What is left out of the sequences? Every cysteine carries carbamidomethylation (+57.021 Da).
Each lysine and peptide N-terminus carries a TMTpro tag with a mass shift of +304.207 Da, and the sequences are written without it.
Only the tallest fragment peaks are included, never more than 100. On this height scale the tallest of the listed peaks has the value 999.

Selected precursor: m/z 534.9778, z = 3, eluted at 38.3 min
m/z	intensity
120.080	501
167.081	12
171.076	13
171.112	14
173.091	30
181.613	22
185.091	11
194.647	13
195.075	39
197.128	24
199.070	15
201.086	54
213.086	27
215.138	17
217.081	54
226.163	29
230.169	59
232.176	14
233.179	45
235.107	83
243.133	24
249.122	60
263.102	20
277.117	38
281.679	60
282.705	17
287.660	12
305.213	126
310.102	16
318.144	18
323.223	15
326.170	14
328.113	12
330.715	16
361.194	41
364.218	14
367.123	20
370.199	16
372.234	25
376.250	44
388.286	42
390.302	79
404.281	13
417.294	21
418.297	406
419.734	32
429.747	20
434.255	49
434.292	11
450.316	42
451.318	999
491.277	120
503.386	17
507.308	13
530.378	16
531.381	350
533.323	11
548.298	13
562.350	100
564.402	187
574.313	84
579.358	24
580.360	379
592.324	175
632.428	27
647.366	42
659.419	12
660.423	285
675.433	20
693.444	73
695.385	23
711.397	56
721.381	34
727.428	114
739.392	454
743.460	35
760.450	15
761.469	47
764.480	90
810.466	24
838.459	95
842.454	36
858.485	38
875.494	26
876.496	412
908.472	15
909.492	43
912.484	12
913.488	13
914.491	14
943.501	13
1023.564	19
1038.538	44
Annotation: y1 +K (451.318) | y1^2 (226.163) | y2 +E (580.360) | y3 +F (727.428) | y3^2 (364.218) | y4 +D (842.454) | y5 +T (943.501) | b1 +I (418.297) | b2 +I (531.381) | b3 +E (660.423) | b4 +T (761.469) | b5 +D (876.496) | b6 +F (1023.564) | y1-17 (434.292) | y2-18 (562.350) | y2-18^2 (281.679) | b4-18 (743.460) | b5-18 (858.485) | a1 (390.302) | a2 (503.386) | a3 (632.428) | internal-TD-18 (199.070) | internal-IE-28 (215.138) | internal-TD (217.081) | internal-DF-28 (235.107) | internal-IE (243.133) | internal-FE-28 (249.122) | internal-DF (263.102) | internal-FE (277.117) | F immonium (120.080) | cleaved tag (305.213)
Suggested sequence: IIETDFEK
Match probability: 99%
PTMs: only the fixed ones; Formula: C61[13C]14H121N11[15N]4O22; Calculated monoisotopic mass: 1601.9162 Da; Precursor error: -2.9 ppm; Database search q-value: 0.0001; Protein: Zinc transporter ZIP3 (SLC39A3, Q9BRY0); Residues: 29-36; Protein's organism: Homo sapiens; Neutral mass: 1601.912 Da

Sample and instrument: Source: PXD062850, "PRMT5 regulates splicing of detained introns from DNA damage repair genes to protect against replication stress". organism=Homo sapiens. Conditions of this sample: material: Merkel cell carcinoma cells. The peptides come from proteins digested with trypsin. Fragmentation by HCD; spectra measured on Orbitrap Eclipse.